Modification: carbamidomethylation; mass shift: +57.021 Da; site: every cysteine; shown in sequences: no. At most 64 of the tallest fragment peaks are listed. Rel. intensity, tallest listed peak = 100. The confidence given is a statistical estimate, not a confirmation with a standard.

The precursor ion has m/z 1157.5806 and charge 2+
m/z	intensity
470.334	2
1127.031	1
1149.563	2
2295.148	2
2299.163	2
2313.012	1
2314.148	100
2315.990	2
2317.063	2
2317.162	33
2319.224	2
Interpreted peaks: [(470.334, "y(4)"), (2314.148, "p")]
Proposed sequence: STAETKDTIQYEGQEYPLIK
Estimated confidence: 60%

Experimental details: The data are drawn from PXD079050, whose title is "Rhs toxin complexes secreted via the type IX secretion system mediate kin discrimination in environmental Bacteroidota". The sample was obtained from Chryseobacterium nematophagum. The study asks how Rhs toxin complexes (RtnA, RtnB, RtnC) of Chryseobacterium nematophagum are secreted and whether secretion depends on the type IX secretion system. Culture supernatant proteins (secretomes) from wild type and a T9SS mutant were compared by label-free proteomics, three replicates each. The sample: material: culture supernatant (secreted proteins); time: overnight culture; extract: TCA precipitation. Proteins were digested with trypsin. What were the spectra measured on? timsTOF HT.